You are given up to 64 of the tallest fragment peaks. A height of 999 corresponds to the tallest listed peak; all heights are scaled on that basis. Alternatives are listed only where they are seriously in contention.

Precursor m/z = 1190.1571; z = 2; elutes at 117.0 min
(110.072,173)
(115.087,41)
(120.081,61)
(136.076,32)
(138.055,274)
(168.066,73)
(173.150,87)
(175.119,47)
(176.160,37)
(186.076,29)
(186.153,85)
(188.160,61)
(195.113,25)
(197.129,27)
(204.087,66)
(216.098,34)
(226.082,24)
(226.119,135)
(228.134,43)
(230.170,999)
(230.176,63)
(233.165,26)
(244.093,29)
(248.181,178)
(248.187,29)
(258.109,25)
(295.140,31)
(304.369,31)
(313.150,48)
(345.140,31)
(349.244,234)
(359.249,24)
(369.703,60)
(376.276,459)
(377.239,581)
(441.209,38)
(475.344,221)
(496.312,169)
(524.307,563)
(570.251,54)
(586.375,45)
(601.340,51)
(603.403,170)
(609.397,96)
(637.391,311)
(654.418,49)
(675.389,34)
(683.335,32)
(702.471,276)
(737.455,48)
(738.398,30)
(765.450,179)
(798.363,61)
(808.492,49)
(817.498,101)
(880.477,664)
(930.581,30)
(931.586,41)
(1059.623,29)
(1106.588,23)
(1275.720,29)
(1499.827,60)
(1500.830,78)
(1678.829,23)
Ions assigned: 376.276 y1, 475.344 y2, 603.403 y3, 702.471 y4, 817.498 y5, 930.581 y6, 1059.623 y7, 1499.827 y11, 377.239 b1, 524.307 b2, 637.391 b3, 765.450 b4, 880.477 b5, 359.249 y1-17, 586.375 y3-17, 349.244 a1, 496.312 a2, 609.397 a3, 737.455 a4, 216.098 int QS, 226.119 int PQ, 228.134 int VQ, 244.093 int QD, 258.109 int QE, 295.140 int PQS-18, 313.150 int PQS, 345.140 int SQE, 441.209 int PQSQ, 570.251 int PQSQE, 683.335 int PQSQEL, 120.081 imm. F, 230.170 whole tag, 1500.830 y11 isotope
Sequences that fit:
1. (tmt)-FFLQDPQSQELDVQVK(tmt) [99%]
Modified residues: a TMT 6/10/11-plex tag on the N-terminus and a TMT 6/10/11-plex tag on K16; Formula: C103[13C]8H173N23[15N]2O32; Calculated monoisotopic mass: 2378.2888 Da; Explained intensity: 76%; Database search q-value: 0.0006; Taxon: Homo sapiens; Stretches of unproven order: P6-Q9

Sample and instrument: The sample was sourced from Homo sapiens. Conditions of this sample: run type: fraction series; material: cells; fraction: 5. Enzyme used for proteolysis: trypsin. Fragmentation by HCD; spectra measured on Q Exactive HF.